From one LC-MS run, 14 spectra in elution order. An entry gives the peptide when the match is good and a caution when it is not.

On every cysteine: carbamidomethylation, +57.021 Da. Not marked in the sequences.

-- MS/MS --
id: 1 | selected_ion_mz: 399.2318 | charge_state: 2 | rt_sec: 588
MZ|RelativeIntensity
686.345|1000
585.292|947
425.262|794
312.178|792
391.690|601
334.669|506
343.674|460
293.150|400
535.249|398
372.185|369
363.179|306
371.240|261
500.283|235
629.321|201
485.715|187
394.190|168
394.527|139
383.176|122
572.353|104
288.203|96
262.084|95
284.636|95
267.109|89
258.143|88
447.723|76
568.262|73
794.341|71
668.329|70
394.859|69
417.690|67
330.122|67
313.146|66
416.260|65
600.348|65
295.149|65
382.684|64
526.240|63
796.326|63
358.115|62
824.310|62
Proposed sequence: no reliable match

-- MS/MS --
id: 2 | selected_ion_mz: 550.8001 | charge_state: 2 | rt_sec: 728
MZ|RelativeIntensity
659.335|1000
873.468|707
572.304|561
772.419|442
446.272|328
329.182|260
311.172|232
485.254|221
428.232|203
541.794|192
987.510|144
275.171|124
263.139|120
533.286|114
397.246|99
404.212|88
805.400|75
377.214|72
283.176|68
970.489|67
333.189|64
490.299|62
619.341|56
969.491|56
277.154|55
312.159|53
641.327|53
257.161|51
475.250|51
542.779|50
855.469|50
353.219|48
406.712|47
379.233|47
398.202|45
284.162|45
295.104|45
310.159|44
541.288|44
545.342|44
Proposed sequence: not identified

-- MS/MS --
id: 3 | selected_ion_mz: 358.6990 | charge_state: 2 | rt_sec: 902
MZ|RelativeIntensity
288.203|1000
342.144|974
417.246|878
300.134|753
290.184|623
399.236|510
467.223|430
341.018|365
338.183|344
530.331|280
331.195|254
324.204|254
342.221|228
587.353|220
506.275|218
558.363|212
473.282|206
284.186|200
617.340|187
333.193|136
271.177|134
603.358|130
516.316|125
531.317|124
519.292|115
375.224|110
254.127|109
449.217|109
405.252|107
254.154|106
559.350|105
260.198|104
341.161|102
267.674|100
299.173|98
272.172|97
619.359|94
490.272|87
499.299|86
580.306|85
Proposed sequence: no confident match

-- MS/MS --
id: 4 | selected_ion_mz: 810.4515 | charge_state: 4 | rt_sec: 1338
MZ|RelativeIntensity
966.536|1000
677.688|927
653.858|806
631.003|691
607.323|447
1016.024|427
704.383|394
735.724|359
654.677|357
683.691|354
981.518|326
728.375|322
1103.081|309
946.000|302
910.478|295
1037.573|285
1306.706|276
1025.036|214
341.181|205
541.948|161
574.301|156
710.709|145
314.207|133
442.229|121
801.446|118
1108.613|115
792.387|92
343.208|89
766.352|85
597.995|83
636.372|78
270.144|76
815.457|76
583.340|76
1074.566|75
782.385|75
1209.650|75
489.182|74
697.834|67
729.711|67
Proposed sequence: no reliable match

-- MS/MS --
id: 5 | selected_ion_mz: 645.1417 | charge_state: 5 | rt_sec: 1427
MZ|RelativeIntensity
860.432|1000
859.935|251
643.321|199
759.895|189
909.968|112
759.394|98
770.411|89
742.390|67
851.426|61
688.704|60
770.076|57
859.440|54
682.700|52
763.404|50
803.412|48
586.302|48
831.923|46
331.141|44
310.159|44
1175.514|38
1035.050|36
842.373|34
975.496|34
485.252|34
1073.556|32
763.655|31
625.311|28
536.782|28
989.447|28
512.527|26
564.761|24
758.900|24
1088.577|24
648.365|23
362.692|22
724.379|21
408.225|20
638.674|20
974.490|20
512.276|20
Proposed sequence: unidentified

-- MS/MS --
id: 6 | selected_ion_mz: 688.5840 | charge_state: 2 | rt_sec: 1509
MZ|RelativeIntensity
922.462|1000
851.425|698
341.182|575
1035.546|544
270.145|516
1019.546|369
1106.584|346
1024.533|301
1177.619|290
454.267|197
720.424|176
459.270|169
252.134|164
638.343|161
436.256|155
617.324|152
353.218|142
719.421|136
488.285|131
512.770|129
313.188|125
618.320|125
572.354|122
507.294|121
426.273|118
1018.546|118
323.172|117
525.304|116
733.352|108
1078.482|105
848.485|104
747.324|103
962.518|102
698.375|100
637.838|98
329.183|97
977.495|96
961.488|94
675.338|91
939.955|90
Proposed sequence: no confident match
Several fragments fit a peptide of similar m/z: TPAALAYAEVVDR [z=2] - 270.15 (b3), 341.18 (b4), 454.27 (b5), 488.29 (y4), 525.30 (b6), 617.32 (y5), 851.43 (y7), 922.46 (y8), 1035.55 (y9), 1106.58 (y10), 1177.62 (y11)

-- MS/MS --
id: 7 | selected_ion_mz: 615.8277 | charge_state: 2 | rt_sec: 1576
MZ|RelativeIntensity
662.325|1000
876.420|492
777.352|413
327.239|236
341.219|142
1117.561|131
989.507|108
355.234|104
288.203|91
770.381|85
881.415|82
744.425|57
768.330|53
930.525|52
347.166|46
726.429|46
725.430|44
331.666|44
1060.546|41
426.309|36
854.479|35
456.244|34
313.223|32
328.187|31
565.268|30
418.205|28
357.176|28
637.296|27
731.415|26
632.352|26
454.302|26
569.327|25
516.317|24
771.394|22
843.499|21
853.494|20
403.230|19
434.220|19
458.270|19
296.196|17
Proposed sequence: none found

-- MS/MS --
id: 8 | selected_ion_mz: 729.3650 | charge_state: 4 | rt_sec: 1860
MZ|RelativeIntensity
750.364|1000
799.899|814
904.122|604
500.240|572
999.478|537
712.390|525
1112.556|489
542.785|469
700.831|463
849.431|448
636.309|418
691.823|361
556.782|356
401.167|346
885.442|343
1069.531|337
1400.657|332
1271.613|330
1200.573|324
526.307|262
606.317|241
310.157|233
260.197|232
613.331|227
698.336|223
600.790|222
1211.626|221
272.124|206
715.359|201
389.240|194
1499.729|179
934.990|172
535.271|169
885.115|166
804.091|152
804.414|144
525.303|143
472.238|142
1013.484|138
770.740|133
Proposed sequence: YVRDWLKANTPADIATCVIHNDWR - 0.30
Annotated peaks: 1200.57 (y9), 600.79 (y9++), 1271.61 (y10), 636.31 (y10++), 1499.73 (y12), 750.36 (y12++), 1211.63 (b21-NH3++)

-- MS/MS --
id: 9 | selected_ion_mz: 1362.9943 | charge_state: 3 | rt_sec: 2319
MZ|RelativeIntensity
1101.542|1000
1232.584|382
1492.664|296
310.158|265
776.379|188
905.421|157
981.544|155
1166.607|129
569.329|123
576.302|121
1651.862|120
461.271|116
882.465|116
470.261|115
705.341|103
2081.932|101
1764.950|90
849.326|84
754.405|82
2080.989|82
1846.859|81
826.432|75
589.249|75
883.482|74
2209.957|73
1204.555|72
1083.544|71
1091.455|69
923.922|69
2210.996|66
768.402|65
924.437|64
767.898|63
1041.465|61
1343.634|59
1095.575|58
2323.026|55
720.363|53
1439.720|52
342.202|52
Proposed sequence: unidentified

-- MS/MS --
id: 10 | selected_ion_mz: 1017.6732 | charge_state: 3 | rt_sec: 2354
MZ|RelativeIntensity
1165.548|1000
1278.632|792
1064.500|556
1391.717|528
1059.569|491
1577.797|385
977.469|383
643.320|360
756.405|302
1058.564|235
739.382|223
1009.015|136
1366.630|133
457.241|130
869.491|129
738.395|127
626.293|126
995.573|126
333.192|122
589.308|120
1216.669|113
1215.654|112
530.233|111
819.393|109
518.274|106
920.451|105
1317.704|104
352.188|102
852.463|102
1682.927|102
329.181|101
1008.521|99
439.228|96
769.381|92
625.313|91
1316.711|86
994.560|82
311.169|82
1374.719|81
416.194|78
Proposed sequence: no confident match
Several fragments fit a peptide of similar m/z: INTQWLLTSGTTEANAWK [z=2] - 329.18 (b3), 333.19 (y2), 457.24 (b4), 518.27 (y4), 589.31 (y5), 643.32 (b5), 756.41 (b6), 869.49 (b7), 920.45 (y8), 977.47 (y9), 1064.50 (y10), 1165.55 (y11), 1278.63 (y12), 1391.72 (y13), 1577.80 (y14)

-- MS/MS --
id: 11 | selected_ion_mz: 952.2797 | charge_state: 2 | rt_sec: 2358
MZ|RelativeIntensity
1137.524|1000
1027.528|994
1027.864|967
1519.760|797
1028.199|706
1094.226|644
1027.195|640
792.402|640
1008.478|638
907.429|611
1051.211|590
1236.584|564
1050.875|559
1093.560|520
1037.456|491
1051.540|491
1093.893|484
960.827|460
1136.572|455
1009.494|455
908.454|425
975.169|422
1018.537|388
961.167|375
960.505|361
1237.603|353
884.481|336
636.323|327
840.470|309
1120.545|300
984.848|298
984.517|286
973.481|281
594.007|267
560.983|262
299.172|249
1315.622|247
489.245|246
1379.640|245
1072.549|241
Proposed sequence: no confident match

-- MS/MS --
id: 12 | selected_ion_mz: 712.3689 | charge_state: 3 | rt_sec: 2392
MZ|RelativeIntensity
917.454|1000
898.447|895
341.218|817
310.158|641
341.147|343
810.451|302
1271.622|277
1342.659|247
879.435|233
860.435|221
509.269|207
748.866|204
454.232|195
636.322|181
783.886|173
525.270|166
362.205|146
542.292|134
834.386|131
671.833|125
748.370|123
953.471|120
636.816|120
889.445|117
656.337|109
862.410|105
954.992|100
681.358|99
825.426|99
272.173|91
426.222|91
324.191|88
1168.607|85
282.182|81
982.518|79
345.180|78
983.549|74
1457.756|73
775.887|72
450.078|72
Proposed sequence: unassigned

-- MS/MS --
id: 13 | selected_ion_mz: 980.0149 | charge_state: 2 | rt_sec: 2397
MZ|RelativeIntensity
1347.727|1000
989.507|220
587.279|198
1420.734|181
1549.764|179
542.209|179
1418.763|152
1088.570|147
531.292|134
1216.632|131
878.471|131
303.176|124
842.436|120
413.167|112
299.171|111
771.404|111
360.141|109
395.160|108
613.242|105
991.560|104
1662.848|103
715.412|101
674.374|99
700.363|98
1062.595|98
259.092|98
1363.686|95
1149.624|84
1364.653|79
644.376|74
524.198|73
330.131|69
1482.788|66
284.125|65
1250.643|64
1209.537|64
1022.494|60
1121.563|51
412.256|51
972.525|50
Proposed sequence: unidentified
Several fragments fit a peptide of similar m/z: NALLEGFQVFAALPDEAR [z=2] - 299.17 (b3), 412.26 (b4), 587.28 (y5), 700.36 (y6), 771.40 (y7), 842.44 (y8), 989.51 (y9), 1088.57 (y10), 1216.63 (y11), 1549.76 (y14), 1662.85 (y15)

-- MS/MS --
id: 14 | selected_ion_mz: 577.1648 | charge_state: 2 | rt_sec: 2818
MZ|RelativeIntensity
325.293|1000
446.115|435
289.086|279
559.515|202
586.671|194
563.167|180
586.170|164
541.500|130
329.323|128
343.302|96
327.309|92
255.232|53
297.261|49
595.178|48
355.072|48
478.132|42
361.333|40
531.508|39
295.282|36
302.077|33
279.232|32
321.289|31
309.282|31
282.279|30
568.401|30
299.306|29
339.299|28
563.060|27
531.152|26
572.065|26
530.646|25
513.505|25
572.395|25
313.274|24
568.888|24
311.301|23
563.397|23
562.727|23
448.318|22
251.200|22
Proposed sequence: unknown

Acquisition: The sample was taken from Myxococcus xanthus. The sample: material: cells; treatment: biotin 100 µM and cephalexin 35 µg/ml; time: 4 h; medium: 1% CTT liquid medium; extract: streptavidin enrichment of biotinylated proteins, on-bead tryptic digest. Proteins were subjected to digestion with trypsin. Fragmentation by HCD; spectra measured on Orbitrap Exploris 480.